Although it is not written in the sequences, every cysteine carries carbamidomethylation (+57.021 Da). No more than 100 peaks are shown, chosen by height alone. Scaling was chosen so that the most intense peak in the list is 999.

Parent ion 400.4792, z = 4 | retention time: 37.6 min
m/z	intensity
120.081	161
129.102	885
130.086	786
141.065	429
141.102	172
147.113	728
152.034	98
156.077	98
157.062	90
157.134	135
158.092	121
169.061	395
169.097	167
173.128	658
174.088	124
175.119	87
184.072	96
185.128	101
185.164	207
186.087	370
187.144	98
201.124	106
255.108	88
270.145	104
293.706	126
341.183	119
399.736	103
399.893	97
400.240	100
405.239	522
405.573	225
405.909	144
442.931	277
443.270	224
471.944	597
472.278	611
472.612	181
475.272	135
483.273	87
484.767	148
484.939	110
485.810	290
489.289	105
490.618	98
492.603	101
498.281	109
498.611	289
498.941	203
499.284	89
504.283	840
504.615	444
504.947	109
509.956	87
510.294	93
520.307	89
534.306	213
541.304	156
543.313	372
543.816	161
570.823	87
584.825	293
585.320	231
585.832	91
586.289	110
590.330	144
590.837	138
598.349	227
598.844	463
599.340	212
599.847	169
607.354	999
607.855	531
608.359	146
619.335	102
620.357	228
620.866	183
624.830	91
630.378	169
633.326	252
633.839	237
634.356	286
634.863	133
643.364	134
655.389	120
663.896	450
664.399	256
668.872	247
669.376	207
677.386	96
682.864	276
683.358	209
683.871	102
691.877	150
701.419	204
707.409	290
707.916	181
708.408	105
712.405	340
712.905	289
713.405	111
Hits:
1) ANSLQDRIDRLAVK, 0.99
Precursor error: -1.4 ppm; Measured neutral mass: 1597.888 Da; Stretches of unproven order: Q5-D6, R7-I8, R10-V13
Annotated peaks: 607.354 y10(2+), 129.102 y1-H2O, 130.086 y1-NH3, 147.113 y1, 472.278 y12(3+) 13C, 471.944 y12(3+), 607.855 y10(2+) 13C, 405.239 y10(3+), 598.844 y10-NH3(2+), 663.896 y11(2+), 169.061 b2-NH3, 186.087 b2, 707.409 y12(2+), 485.810 y8(2+), 442.931 y11(3+), 664.399 y11(2+) 13C, 633.326 b11-NH3(2+), 598.349 y10-H2O(2+), 405.573 y10(3+) 13C, 443.270 y11(3+) 13C, 599.340 y10-NH3(2+) 13C, 701.419 y6, 472.612 y12(3+) 13C2, 707.916 y12(2+) 13C, 599.847 y10-NH3(2+) 13C2, 608.359 y10(2+) 13C2, 405.909 y10(3+) 13C2, 293.706 y5(2+), 158.092 a2, 655.389 y11-NH3(2+), 484.939 b13(3+), 510.294 y13(3+) 13C, 255.108 b3-H2O, 509.956 y13(3+)

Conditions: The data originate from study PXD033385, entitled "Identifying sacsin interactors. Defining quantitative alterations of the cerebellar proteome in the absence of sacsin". Species listed for the study: Homo sapiens and Mus musculus. Recorded for this sample: strain: C57BL/6; material: cerebellum; genotype: Sacs knockout; extract: whole tissue lysate (8 M urea); method: Orbitrap Exploris 480. Digestion: trypsin. How were the ions fragmented? By HCD.